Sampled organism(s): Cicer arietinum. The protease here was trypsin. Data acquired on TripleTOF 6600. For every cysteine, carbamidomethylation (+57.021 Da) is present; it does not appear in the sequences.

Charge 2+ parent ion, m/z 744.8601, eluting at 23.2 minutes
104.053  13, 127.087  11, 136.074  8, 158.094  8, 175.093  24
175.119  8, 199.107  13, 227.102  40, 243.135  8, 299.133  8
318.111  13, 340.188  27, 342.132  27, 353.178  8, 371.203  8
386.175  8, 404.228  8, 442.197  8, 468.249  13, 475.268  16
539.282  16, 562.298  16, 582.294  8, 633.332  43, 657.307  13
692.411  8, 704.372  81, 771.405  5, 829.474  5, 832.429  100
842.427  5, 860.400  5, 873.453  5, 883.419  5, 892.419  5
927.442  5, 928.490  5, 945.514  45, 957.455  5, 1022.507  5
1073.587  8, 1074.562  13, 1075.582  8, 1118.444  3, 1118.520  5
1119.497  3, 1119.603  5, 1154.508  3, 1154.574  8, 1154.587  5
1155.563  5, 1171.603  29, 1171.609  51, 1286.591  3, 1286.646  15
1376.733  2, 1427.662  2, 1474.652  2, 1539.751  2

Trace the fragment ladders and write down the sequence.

Precursor m/z 744.8601 at 2+ works out to 1487.706 Da neutral mass.

The y ladder begins at 19.018 (water plus a proton) and is read from the C-terminus:
y1 175.119: +156.101 = R
y 404.228: +229.109 = perhaps Q + T (order unknown)
y 475.268: +71.040 = A
y 562.298: +87.030 = S
y 633.332: +71.034 = A
y 704.372: +71.040 = A
y 832.429: +128.057 = Q
y 945.514: +113.085 = L/I
y 1074.562: +129.048 = E
y 1171.609: +97.047 = P
y 1286.646: +115.037 = D
Difference between MH+ and the last y ion: 202.07 = perhaps A + M, or D + S (order unknown)

b series, N-terminal end first, starting from the mass of a proton (1.007):
b 318.111: +317.104 = perhaps M + W (order unknown)
b 657.307: +339.196 = a gap, not read here
b 927.442: +270.135 = perhaps N + R (order unknown)

Putting the steps together: <gap 202.07>DPELQAASA<gap 229.109>R. This is not a full sequence. Read L as L or I.

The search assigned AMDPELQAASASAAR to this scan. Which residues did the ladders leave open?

202.07 Da is AM, whose residues add up to 202.078.
229.109 Da is SAA, whose residues add up to 229.106.
The peptide's calculated mass is 1487.704 Da.

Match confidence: almost certain
Fragment ions: 104.053 is Imm-M; 158.094 is y1-NH3; 175.093 is a2; 175.119 is y1; 199.107 is PE-CO internal; 227.102 is PE internal; 243.135 is EL internal; 318.111 is b3; 340.188 is PEL internal; 342.132 is DPE internal; 404.228 is y4; 468.249 is PELQ internal; 475.268 is y5; 539.282 is PELQA internal; 562.298 is y6; 633.332 is y7; 657.307 is b6; 704.372 is y8; 832.429 is y9; 927.442 is b9; 928.490 is y10-NH3; 945.514 is y10; 1074.562 is y11; 1154.508 is b12-H2O; 1154.574 is y12-NH3; 1171.609 is y12; 1286.646 is y13